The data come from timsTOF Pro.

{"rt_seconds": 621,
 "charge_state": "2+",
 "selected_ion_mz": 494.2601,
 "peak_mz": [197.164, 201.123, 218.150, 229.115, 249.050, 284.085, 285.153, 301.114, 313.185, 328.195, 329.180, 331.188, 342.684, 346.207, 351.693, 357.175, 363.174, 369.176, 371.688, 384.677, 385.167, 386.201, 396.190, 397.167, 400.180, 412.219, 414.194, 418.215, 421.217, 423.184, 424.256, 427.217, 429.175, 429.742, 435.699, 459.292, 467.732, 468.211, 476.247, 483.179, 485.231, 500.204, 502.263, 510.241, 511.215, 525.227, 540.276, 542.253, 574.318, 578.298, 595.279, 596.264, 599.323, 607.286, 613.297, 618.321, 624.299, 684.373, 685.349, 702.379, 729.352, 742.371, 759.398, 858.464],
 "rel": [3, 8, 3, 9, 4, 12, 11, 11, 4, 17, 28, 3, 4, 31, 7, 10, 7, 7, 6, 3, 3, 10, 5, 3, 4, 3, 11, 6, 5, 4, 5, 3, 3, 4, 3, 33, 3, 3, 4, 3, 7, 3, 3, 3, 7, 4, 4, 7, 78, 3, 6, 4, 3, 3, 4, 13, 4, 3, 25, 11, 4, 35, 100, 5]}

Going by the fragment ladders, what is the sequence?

For precursor m/z 494.2601 and charge 2+: neutral mass 986.506 Da.

From the C-terminus, the y series, with water plus one proton (19.018) as its origin:
y2 218.150: +199.132 = a mass that would fit A + K
y3 346.207: +128.057 = Q
y4 459.292: +113.085 = L/I
y5 574.318: +115.026 = D
y6 702.379: +128.061 = Q
y7 759.398: +57.019 = G
y8 858.464: +99.066 = V
Beyond the last y ion, up to the whole peptide (MH+): 129.05 = E

In the b series, reading runs from the N-terminus and begins at a proton (1.007):
b2 229.115: +228.108 = a mass that would fit D + L/I, or E + V, or M + P
b4 414.194: +185.079 = a mass that would fit A + N, or G + Q

Result: EVGQDLQ[199.132], incomplete where a mass is shown. L is written for L/I.

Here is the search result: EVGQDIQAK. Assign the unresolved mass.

- AK: calculated 199.132, observed 199.132
Its calculated mass is 986.503 Da, and the precursor gives 986.506.

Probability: 99%
Identified fragments:
- 218.150: y2
- 346.207: y3
- 459.292: y4
- 574.318: y5
- 702.379: y6
- 351.693: y6²⁺
- 759.398: y7
- 858.464: y8
- 429.742: y8²⁺
- 229.115: b2
- 414.194: b4
- 328.195: y3-H2O
- 329.180: y3-NH3
- 684.373: y6-H2O
- 685.349: y6-NH3
- 342.684: y6-H2O²⁺
- 742.371: y7-NH3
- 371.688: y7-NH3²⁺
- 421.217: y8-NH3²⁺
- 396.190: b4-H2O
- 397.167: b4-NH3
- 511.215: b5-H2O
- 624.299: b6-H2O
- 201.123: a2
- 386.201: a4
- 285.153: int. VGQ
- 301.114: int. GQD
- 313.185: int. IQA
- 357.175: int. QDI
- 400.180: int. VGQD
- 485.231: int. QDIQ